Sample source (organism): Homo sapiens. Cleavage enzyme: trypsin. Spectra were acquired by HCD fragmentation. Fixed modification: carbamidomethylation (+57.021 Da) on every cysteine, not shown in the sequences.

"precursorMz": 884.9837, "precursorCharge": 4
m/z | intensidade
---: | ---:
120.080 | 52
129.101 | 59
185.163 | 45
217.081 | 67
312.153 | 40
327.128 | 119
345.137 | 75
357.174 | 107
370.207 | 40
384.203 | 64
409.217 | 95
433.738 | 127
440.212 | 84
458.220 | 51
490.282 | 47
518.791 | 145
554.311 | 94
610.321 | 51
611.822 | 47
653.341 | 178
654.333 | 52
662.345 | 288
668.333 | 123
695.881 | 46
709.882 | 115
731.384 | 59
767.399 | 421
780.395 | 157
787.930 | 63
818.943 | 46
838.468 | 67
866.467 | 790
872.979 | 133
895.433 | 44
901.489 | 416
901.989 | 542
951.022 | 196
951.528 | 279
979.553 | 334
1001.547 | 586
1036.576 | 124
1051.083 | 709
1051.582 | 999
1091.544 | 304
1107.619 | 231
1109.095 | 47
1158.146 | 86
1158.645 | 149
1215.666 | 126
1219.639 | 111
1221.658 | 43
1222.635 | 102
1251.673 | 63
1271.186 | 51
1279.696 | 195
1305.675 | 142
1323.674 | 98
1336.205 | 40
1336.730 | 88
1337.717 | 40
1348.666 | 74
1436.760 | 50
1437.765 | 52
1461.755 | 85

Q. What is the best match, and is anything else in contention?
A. {"DLRAPDVVIGADTIVTVGGLILEKPVDKQDAYR": "99%"}

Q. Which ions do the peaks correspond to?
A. 217.08: DT internal; 312.15: PDV internal; 345.14: GADT internal; 357.17: IGAD internal; 384.20: b7++; 409.22: y3; 433.74: b8++; 490.28: b9++; 518.79: b10++; 554.31: b11++; 610.32: y10++; 611.82: b12++; 653.34: b13-H2O++; 662.35: b13++; 668.33: b6; 709.88: b14-H2O++; 731.38: y12++; 767.40: b7; 780.40: y6; 787.93: y13++; 818.94: b16++; 838.47: a8; 866.47: b8; 872.98: y15++; 895.43: y7; 901.49: y16++; 901.99: y16++ isotope; 951.02: y17++; 951.53: y17++ isotope; 979.55: b9; 1001.55: y18++; 1036.58: b10; 1051.08: y19++; 1051.58: y30+++; 1091.54: y9; 1107.62: b11; 1158.15: y21++; 1158.65: y21++ isotope; 1215.67: y22++; 1219.64: y10; 1222.64: b12; 1271.19: y24-NH3++; 1279.70: y24++; 1305.68: b13-H2O; 1323.67: b13; 1348.67: y11; 1436.76: b14; 1437.77: b14 isotope; 1461.76: y12

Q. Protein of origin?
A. Probable bifunctional dTTP/UTP pyrophosphatase/methyltransferase protein (ASMTL, O95671), residues 77 to 109.

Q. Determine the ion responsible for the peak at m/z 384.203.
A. The ion b7++ gives the peak at m/z 384.203; it corresponds to the first 7 residues (DLRAPDV), charge 2+.

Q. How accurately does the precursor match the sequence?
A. The theoretical m/z is 884.9885, which gives an error of -5.5 ppm.